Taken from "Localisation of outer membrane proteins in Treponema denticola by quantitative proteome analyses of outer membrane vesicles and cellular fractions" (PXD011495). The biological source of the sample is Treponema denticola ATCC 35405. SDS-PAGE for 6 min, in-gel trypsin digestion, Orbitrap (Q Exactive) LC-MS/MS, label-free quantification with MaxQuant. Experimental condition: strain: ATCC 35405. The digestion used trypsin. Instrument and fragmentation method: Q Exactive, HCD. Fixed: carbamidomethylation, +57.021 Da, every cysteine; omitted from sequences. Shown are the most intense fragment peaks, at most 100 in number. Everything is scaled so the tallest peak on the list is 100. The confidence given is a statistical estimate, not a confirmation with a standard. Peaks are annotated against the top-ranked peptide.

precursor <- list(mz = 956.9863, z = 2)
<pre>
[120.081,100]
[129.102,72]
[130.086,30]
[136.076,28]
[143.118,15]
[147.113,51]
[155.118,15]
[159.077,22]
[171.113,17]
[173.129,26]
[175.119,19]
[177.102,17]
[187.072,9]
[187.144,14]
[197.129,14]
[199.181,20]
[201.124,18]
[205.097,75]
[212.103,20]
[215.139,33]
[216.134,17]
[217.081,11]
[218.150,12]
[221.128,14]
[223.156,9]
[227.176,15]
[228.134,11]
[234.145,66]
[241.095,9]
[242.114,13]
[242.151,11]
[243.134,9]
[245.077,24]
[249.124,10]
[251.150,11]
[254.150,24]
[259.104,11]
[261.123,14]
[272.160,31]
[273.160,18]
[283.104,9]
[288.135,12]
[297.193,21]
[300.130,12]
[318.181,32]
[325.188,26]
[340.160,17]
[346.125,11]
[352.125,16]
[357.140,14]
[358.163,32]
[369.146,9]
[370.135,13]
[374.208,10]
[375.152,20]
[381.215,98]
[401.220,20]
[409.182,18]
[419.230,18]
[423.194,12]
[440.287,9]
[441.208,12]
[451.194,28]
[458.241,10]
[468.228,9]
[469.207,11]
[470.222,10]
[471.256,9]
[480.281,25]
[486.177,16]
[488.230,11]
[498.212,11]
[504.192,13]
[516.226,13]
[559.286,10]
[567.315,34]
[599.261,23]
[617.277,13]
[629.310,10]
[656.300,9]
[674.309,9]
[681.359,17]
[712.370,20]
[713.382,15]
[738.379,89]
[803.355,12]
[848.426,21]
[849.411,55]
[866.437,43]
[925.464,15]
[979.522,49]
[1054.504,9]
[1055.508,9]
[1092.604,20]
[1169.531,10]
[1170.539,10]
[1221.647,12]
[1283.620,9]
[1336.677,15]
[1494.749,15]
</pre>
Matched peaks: 147.113 y(1), 234.145 y(2), 381.215 y(3), 480.281 y(4), 567.315 y(5), 681.359 y(6), 738.379 y(7), 866.437 y(8), 979.522 y(9), 1092.604 y(10), 1221.647 y(11), 1336.677 y(12), 1494.749 y(14), 205.097 b(2), 318.181 b(3), 419.230 b(4), 129.102 y(1)-H2O, 130.086 y(1)-NH3, 216.134 y(2)-H2O, 848.426 y(8)-H2O, 849.411 y(8)-NH3, 401.220 b(4)-H2O, 458.241 b(5)-H2O, 559.286 b(6)-H2O, 674.309 b(7)-H2O, 803.355 b(8)-H2O, 177.102 a(2), 143.118 internal-GL-CO, 159.077 internal-TG, 171.113 internal-GL, 187.144 internal-LT-CO, 197.129 internal-LT-H2O, 199.181 internal-LI-CO, 215.139 internal-LT, 217.081 internal-TD, 227.176 internal-LI, 241.095 internal-GNS-H2O, 242.151 internal-IQ, 243.134 internal-EL, 245.077 internal-DE, 254.150 internal-GLT-H2O, 259.104 internal-GNS, 272.160 internal-GLT, 300.130 internal-QGN, 346.125 internal-TDE, 358.163 internal-DEL, 375.152 internal-TGTD, 120.081 Imm-F
Assignment: FGLTGTDELIQGNSVFSK (0.99)
Modifications: none | Molecular formula: C85H133N21O29 | Mass error: +0.1 ppm | Share of listed intensity explained: 66% | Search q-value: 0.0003 | Protein match: Lipoprotein, putative (TDE_1356, Q73N00) | Precursor neutral mass: 1911.958 Da | Residues whose order the peaks leave open: F1-G2, G5-T6